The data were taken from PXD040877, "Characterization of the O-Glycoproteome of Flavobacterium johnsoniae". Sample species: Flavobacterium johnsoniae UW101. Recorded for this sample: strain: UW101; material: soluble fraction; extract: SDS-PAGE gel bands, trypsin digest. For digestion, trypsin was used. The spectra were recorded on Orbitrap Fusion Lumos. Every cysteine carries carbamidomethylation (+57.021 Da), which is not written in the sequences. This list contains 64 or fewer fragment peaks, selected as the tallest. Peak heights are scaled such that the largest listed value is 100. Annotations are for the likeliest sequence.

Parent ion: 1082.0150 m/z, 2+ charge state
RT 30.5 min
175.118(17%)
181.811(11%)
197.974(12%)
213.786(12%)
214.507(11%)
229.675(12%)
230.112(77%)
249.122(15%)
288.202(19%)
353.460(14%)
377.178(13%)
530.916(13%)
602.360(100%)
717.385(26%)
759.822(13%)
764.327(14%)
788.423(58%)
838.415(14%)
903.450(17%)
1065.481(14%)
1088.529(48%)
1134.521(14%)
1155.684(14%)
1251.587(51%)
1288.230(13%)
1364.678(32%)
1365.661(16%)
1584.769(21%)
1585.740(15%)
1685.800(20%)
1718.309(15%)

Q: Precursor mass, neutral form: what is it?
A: Using (m/z − 1.00728) × 2, the mass is 2162.015 Da.

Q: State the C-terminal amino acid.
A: Arginine, R.

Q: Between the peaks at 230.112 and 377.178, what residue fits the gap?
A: Subtraction gives 147.066, which matches the residue mass of phenylalanine (F) (147.068).

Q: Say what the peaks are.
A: 175.118 -> y1, 230.112 -> b2, 249.122 -> int(FT), 288.202 -> y2, 377.178 -> b3, 602.360 -> y5, 717.385 -> y6, 788.423 -> y7, 903.450 -> y8, 1088.529 -> y10, 1251.587 -> y11, 1364.678 -> y12, 1584.769 -> y14, 1685.800 -> y15

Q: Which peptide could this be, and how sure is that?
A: TQFTTGYIYGQDAN(deam)GKEIR 99%

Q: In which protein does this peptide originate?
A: DUF3078 domain-containing protein (Fjoh_1173, A5FKR4), residues 141 to 159.

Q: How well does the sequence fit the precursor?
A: The theoretical value, m/z 1082.0213, yields a relative error of -5.8 ppm.

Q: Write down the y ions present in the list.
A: y1, y2, y5, y6, y7, y8, y10, y11, y12, y14 and y15.